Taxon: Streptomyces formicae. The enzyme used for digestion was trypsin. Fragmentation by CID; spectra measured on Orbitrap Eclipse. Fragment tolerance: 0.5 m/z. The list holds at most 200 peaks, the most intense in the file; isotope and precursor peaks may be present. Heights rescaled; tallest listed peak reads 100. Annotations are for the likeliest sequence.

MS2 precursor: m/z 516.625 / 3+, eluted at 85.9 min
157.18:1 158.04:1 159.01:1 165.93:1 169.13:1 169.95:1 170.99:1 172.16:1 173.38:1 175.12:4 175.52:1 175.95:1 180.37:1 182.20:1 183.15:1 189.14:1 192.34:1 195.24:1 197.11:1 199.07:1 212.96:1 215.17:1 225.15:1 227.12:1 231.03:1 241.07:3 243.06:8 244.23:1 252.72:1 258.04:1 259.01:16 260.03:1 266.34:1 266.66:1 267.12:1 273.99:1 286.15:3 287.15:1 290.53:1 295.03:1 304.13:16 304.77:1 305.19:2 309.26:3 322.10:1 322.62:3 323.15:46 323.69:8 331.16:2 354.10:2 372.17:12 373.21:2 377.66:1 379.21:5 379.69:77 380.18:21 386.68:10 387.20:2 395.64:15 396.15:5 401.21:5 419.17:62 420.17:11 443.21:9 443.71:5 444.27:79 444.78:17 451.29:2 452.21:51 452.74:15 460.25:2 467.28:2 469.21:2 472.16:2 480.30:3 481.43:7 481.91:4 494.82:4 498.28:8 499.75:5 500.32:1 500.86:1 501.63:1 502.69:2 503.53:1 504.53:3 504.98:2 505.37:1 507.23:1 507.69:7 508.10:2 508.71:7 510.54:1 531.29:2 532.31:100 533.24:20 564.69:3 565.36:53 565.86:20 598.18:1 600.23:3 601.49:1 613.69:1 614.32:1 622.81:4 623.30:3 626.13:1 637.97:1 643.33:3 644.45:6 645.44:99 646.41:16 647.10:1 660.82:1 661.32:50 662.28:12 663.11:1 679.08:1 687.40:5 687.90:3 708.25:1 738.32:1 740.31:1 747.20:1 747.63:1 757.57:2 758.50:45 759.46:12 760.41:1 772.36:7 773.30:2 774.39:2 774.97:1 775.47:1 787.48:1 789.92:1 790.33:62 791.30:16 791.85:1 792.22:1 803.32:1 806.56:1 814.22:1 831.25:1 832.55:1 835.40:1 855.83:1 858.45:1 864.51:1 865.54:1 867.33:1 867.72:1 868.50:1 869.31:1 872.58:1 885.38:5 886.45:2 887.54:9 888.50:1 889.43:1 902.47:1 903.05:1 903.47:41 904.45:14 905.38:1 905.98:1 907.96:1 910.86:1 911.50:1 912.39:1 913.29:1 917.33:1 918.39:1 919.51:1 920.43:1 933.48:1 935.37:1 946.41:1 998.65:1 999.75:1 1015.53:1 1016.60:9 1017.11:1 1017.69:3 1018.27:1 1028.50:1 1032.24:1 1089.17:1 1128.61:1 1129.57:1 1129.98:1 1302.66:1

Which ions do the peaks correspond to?
175.12: y1 +R, 304.13: y2 +E, 419.17: y3 +D, 661.32: y5 +EL, 331.16: y5(2+), 790.33: y6 +E, 395.64: y6(2+), 903.47: y7 +L, 452.21: y7(2+), 645.44: b3 +[TMTpro]-NLL, 758.50: b4 +L, 887.54: b5 +E, 444.27: b5(2+), 622.81: b8(2+) +ELD, 687.40: b9(2+) +E, 286.15: y2-18, 401.21: y3-18, 643.33: y5-18, 772.36: y6-18, 386.68: y6-18(2+), 885.38: y7-18, 443.21: y7-18(2+), 532.31: b2 or y4, 565.36: y9(2+) or b7(2+), 1016.60: b6 or y8, 420.17: y3 iso1, 646.41: b3 iso1, 662.28: y5 iso1, 759.46: b4 iso1, 773.30: y6-18 iso1, 791.30: y6 iso1, 886.45: y7-18 iso1, 888.50: b5 iso1, 904.45: y7 iso1

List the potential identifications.
- [TMTpro]-NLLLEELDER	secure, 99%

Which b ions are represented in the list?
b3, b4, b5, b8 and b9.

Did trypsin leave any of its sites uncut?
No missed sites.